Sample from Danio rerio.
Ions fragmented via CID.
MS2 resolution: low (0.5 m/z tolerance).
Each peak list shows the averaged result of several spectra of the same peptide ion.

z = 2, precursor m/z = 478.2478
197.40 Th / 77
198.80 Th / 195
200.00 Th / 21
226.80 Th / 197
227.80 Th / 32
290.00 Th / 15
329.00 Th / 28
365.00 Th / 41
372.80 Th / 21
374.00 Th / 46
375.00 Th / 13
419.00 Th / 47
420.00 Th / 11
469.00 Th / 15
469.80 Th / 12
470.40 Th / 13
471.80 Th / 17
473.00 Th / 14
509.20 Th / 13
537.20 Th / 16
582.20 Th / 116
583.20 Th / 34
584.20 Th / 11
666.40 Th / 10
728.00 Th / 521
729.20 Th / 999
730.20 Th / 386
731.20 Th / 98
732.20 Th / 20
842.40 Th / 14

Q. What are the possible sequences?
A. IIFYEDR (prob. 99%)

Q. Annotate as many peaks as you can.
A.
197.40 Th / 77 [unknown]
198.80 Th / 195 [a2]
200.00 Th / 21 [unknown]
226.80 Th / 197 [b2]
227.80 Th / 32 [unknown]
290.00 Th / 15 [unknown]
329.00 Th / 28 [unknown]
365.00 Th / 41 [y5^2]
372.80 Th / 21 [unknown]
374.00 Th / 46 [b3]
375.00 Th / 13 [b3+i]
419.00 Th / 47 [y3]
420.00 Th / 11 [y3+i]
469.00 Th / 15 [unknown]
469.80 Th / 12 [unknown]
470.40 Th / 13 [unknown]
471.80 Th / 17 [unknown]
473.00 Th / 14 [unknown]
509.20 Th / 13 [unknown]
537.20 Th / 16 [b4]
582.20 Th / 116 [y4]
583.20 Th / 34 [y4+i]
584.20 Th / 11 [unknown]
666.40 Th / 10 [unknown]
728.00 Th / 521 [unknown]
729.20 Th / 999 [y5]
730.20 Th / 386 [y5+i]
731.20 Th / 98 [unknown]
732.20 Th / 20 [unknown]
842.40 Th / 14 [unknown]

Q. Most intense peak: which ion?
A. Ion: y5. m/z: 729.20. Corresponds to the last 5 residues (FYEDR), charge 1+.

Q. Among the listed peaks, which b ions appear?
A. b2, b3 and b4.